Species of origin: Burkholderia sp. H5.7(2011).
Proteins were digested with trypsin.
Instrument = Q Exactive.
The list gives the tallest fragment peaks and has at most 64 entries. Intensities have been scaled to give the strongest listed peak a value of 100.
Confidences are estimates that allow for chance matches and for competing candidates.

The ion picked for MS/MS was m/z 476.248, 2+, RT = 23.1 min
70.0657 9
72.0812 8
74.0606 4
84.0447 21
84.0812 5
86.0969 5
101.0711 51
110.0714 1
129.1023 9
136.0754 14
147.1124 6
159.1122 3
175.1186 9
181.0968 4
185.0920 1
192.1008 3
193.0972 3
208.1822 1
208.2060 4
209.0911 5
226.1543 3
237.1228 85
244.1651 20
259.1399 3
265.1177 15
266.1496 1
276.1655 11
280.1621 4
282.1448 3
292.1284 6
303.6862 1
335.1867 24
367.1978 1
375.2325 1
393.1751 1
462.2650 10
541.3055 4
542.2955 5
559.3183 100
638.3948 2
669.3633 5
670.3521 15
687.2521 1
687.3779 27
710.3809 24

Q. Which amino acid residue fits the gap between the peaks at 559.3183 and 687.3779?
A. Taking the difference yields 128.0596, in agreement with glutamine (Q), residue mass 128.0586.

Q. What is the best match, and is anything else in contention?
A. TYQPSVTR
Estimated confidence: almost certain

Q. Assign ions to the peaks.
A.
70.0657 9 immonium P
72.0812 8 immonium V
74.0606 4 a1
84.0447 21 immonium Q-17
84.0812 5 none
86.0969 5 none
101.0711 51 immonium Q
110.0714 1 none
129.1023 9 none
136.0754 14 immonium Y
147.1124 6 none
159.1122 3 none
175.1186 9 y1
181.0968 4 none
185.0920 1 internal PS
192.1008 3 none
193.0972 3 none
208.1822 1 none
208.2060 4 none
209.0911 5 none
226.1543 3 none
237.1228 85 a2
244.1651 20 none
259.1399 3 y2-17
265.1177 15 b2
266.1496 1 none
276.1655 11 y2
280.1621 4 y5(2+)
282.1448 3 none
292.1284 6 internal YQ
303.6862 1 none
335.1867 24 y6-18(2+)
367.1978 1 none
375.2325 1 y3
393.1751 1 b3
462.2650 10 y4
541.3055 4 y5-18
542.2955 5 y5-17
559.3183 100 y5
638.3948 2 none
669.3633 5 y6-18
670.3521 15 y6-17
687.2521 1 none
687.3779 27 y6
710.3809 24 none

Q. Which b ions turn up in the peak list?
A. b2 and b3.

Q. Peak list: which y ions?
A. y1, y2, y3, y4, y5 and y6.